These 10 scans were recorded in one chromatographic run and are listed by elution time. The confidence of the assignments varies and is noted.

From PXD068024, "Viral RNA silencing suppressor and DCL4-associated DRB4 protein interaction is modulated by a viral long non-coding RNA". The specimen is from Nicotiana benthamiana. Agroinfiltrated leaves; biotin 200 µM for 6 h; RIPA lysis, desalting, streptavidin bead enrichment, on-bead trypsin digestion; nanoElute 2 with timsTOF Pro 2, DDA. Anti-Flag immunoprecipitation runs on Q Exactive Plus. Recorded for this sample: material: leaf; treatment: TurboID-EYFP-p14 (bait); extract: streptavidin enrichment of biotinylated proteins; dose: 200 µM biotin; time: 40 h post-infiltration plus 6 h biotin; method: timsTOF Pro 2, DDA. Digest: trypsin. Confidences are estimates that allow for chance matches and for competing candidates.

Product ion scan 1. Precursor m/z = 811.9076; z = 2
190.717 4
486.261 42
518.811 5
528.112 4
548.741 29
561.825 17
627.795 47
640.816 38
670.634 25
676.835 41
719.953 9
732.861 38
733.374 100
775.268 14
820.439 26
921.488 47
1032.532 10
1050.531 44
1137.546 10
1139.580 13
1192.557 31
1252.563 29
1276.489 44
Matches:
1. SAIVDSETTEVSKEK	0.90
Assigned peaks: 820.439 -> y7, 921.488 -> y8, 1050.531 -> y9, 1137.546 -> y10, 732.861 -> y13++, 486.261 -> b5, 1032.532 -> y9-H2O

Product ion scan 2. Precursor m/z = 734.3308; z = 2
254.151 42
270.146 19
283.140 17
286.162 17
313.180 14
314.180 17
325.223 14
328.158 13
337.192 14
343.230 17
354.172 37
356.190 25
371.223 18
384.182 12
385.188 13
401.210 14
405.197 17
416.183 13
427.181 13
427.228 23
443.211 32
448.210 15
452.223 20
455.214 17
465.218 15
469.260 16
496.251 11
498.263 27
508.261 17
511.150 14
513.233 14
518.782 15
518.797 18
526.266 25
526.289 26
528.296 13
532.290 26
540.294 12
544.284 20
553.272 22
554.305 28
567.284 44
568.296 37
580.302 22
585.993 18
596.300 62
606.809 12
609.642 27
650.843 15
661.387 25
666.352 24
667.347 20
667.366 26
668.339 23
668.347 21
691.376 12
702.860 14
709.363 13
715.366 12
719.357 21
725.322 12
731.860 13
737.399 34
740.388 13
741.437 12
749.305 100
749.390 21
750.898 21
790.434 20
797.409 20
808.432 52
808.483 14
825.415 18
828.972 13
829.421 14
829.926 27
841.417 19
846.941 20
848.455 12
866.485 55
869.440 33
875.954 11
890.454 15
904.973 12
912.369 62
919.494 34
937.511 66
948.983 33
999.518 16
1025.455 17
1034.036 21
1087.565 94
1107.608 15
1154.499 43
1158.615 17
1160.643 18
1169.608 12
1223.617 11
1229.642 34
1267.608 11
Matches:
1. ALEELYGDEEGSR	0.90
Assigned peaks: 448.210 -> y4, 749.305 -> y7, 912.369 -> y8, 1025.455 -> y9, 513.233 -> y9++, 1154.499 -> y10, 443.211 -> b4, 719.357 -> b6, 725.322 -> parent-H2O++

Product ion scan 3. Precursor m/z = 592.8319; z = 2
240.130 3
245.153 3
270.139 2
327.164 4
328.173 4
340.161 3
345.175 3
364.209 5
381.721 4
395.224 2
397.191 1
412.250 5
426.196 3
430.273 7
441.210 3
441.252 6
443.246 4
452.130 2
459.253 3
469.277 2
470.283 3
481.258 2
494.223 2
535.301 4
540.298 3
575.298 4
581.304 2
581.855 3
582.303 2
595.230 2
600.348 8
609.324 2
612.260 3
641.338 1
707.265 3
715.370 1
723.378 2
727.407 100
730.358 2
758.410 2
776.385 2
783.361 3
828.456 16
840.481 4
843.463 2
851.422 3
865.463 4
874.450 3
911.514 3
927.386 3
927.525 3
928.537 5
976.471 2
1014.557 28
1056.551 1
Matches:
1. GISSLPNQLGAK	0.90
Assigned peaks: 727.407 -> y7, 364.209 -> y7++, 840.481 -> y8, 927.525 -> y9, 1014.557 -> y10, 345.175 -> b4, 240.130 -> b3-H2O, 327.164 -> b4-H2O, 340.161 -> int. PNQ, 581.304 -> int. PNQLGA

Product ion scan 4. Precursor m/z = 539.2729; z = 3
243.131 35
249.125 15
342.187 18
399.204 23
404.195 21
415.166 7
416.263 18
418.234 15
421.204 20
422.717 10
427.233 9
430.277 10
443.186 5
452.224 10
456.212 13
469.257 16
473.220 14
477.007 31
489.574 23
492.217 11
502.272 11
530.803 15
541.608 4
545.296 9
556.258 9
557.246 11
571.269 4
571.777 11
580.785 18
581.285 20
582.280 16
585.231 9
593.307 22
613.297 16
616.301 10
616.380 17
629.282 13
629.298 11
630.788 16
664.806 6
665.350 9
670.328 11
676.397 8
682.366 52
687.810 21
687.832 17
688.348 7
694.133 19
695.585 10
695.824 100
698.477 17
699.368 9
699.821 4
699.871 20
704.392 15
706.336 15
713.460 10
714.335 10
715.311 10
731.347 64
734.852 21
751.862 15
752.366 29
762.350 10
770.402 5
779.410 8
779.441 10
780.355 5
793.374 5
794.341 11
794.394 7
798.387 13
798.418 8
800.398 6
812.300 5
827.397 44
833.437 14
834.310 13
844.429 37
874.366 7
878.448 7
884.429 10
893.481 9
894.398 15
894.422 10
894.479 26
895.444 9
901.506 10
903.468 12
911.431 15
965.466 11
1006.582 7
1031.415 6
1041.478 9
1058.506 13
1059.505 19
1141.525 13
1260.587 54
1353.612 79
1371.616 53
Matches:
1. LLETTFNDHDAALR	0.99
Assigned peaks: 430.277 -> y4, 545.296 -> y5, 682.366 -> y6, 399.204 -> y7++, 911.431 -> y8, 456.212 -> y8++, 1058.506 -> y9, 1260.587 -> y11, 751.862 -> y13++, 629.298 -> b11++, 664.806 -> b12++, 780.355 -> y7-NH3, 894.398 -> y8-NH3, 1041.478 -> y9-NH3, 1141.525 -> y10-H2O, 571.269 -> y10-H2O++, 1371.616 -> y12-H2O

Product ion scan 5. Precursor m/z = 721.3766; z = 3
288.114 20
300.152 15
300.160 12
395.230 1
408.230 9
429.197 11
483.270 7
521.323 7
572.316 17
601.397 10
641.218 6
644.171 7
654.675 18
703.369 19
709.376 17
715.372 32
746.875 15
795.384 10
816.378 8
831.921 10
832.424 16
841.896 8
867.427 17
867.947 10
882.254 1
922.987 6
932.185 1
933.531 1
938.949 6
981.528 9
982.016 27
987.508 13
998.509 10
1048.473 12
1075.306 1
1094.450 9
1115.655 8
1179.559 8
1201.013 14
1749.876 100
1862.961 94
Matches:
1. EAVLSGIALEDDKREQFNK	0.90
Assigned peaks: 408.230 -> y3, 1179.559 -> y9, 746.875 -> y12++, 831.921 -> y14++, 1749.876 -> y15, 1862.961 -> y16, 981.528 -> y17++, 300.152 -> b3, 922.987 -> y16-H2O++, 395.230 -> b4-H2O, 715.372 -> parent-H2O+++, 429.197 -> int. ALED, 832.424 -> y14++ M+1

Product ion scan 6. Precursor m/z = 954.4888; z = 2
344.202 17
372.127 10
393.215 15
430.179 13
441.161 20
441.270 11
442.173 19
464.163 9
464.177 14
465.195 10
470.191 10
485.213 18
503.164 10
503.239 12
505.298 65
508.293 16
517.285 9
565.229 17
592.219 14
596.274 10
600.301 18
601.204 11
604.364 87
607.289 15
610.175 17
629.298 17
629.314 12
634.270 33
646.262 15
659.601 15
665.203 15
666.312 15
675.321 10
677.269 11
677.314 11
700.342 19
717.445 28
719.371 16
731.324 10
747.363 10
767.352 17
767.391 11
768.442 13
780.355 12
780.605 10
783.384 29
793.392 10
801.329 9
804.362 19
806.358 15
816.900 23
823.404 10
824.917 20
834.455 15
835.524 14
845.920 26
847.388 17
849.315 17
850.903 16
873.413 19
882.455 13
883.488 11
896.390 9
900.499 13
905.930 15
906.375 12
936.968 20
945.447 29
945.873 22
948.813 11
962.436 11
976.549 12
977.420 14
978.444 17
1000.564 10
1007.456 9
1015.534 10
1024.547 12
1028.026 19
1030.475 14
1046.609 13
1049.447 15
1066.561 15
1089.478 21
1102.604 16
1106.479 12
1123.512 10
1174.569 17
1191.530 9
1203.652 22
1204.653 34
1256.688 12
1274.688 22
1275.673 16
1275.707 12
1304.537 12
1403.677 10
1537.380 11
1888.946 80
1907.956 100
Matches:
1. GAITC(cam)MATGNDVIVLGTSK	0.90
Assigned peaks: 505.298 -> y5, 604.364 -> y6, 717.445 -> y7, 1102.604 -> y11, 1203.652 -> y12, 1274.688 -> y13, 783.384 -> y15++, 634.270 -> b6, 806.358 -> b8, 977.420 -> b10, 1191.530 -> b12, 1403.677 -> b14, 1256.688 -> y13-H2O, 824.917 -> y16-H2O++, 485.213 -> b5-H2O, 1907.956 -> parent, 464.163 -> int. TC(cam)MA

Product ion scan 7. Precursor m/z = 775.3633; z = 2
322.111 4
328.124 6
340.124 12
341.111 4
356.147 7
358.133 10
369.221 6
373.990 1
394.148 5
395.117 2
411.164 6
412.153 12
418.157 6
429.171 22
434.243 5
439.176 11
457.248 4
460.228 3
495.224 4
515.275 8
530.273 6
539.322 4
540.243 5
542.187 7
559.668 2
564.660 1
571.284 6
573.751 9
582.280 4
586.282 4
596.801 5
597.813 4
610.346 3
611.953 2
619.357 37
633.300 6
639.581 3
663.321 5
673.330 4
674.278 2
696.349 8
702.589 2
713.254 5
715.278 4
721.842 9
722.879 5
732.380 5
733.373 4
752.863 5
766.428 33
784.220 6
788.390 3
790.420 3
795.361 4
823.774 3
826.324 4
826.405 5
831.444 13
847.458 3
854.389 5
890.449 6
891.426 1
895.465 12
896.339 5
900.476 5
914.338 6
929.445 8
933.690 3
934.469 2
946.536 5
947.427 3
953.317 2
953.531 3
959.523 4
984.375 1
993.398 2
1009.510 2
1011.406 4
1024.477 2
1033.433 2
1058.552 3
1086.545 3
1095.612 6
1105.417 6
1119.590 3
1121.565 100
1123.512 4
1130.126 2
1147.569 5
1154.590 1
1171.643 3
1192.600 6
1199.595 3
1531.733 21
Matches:
1. ENNAPEEFPSFIR	0.90
Assigned peaks: 619.357 -> y5, 766.428 -> y6, 895.465 -> y7, 1121.565 -> y9, 1192.600 -> y10, 596.801 -> y10++, 358.133 -> b3, 429.171 -> b4, 340.124 -> b3-H2O, 341.111 -> b3-NH3, 411.164 -> b4-H2O, 412.153 -> b4-NH3, 914.338 -> b8-NH3, 1011.406 -> b9-NH3, 356.147 -> int. PEE

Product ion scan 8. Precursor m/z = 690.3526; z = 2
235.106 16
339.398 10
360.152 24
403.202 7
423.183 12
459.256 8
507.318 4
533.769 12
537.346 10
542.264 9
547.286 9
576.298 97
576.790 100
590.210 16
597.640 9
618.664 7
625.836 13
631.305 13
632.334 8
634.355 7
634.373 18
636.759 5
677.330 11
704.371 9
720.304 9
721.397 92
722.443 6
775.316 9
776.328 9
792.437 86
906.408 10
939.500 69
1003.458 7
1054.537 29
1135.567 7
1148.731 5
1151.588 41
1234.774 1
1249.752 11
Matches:
1. EVPDFASQFIAR	0.99
Assigned peaks: 634.373 -> y5, 721.397 -> y6, 792.437 -> y7, 939.500 -> y8, 1054.537 -> y9, 1151.588 -> y10, 576.298 -> y10++, 625.836 -> y11++, 704.371 -> y6-NH3, 423.183 -> b4-H2O, 1003.458 -> b9-H2O

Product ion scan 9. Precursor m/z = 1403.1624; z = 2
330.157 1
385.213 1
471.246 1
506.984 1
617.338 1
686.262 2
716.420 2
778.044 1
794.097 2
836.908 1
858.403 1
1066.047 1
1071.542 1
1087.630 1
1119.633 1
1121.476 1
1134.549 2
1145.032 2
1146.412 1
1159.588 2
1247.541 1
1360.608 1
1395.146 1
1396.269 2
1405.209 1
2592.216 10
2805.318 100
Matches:
1. NVPIDDDEYSVGTELSEEPVVLEEK	0.60
Assigned peaks: 716.420 -> y6, 1071.542 -> y9, 2592.216 -> y23, 1247.541 -> b11, 2805.318 -> parent

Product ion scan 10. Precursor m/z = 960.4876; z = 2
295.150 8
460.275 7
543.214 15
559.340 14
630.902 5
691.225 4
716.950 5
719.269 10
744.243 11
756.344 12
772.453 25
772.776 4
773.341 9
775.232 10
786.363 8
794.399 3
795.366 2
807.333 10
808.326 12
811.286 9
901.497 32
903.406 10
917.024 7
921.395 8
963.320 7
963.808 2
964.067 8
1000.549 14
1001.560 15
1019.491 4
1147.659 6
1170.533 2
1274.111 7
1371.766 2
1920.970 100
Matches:
1. VSM(ox)ESEQIVENVVEAIK	0.90
Assigned peaks: 460.275 -> y4, 559.340 -> y5, 772.453 -> y7, 901.497 -> y8, 1000.549 -> y9, 807.333 -> b7, 1019.491 -> b9, 1001.560 -> y9 M+1